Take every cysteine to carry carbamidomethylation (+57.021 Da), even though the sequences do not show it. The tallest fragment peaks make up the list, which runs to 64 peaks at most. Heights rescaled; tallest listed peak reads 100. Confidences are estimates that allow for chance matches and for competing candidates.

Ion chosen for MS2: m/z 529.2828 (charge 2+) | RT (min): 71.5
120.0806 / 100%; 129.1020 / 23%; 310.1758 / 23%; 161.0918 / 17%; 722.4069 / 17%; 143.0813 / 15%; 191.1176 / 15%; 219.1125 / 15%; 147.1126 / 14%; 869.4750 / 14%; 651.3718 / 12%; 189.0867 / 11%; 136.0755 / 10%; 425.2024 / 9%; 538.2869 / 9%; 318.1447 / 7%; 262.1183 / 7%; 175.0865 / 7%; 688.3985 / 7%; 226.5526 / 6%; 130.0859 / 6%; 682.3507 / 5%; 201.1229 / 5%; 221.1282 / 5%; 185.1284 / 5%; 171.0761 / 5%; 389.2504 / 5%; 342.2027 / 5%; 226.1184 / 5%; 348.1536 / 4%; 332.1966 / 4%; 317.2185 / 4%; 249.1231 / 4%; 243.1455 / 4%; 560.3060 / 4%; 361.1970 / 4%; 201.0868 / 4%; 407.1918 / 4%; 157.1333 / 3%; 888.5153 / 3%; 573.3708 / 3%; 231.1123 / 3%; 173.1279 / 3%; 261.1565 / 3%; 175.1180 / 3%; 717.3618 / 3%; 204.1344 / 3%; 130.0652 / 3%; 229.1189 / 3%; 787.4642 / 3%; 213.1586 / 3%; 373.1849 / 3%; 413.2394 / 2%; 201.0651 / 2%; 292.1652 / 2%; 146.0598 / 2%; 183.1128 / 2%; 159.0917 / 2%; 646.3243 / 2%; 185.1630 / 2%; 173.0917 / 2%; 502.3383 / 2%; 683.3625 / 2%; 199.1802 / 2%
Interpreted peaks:
120.0806  F immonium
129.1020  y1-H2O
310.1758  y2
161.0918  a2
722.4069  y6
191.1176  FA-CO internal
219.1125  FA internal
147.1126  y1
869.4750  y7
651.3718  y5
189.0867  b2
136.0755  Y immonium
425.2024  y3
538.2869  y4
318.1447  b3-H2O
130.0859  y1-NH3
201.1229  LD-CO internal
221.1282  TF-CO internal
185.1284  AL internal
171.0761  b2-H2O
342.2027  LLD internal
332.1966  FAL internal
249.1231  TF internal
407.1918  b4
157.1333  AL-CO internal
231.1123  TF-H2O internal
229.1189  LD internal
413.2394  ALLD internal
292.1652  y2-H2O
Top hit: STFALLDYK
Conf.: 0.99
Modifications: none; Theoretical neutral mass: 1056.5492 Da; Precursor error: +1.8 ppm; Explained intensity: 72%; Backbone bonds with an ion: 7 of 8; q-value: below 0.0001; Protein match: Galactose-1-phosphate uridylyltransferase (Ferpe_0462, H9UAQ8); Residues: 114-122; Neutral mass: 1056.551 Da; Residues whose order the peaks leave open: S1-T2

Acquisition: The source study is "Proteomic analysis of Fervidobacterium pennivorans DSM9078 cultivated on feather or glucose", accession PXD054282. Organism of origin: Fervidobacterium pennivorans DSM 9078. Sample conditions: strain: DSM 9078; genome: CP003260. Enzyme: trypsin. Instrument | Orbitrap Exploris 480.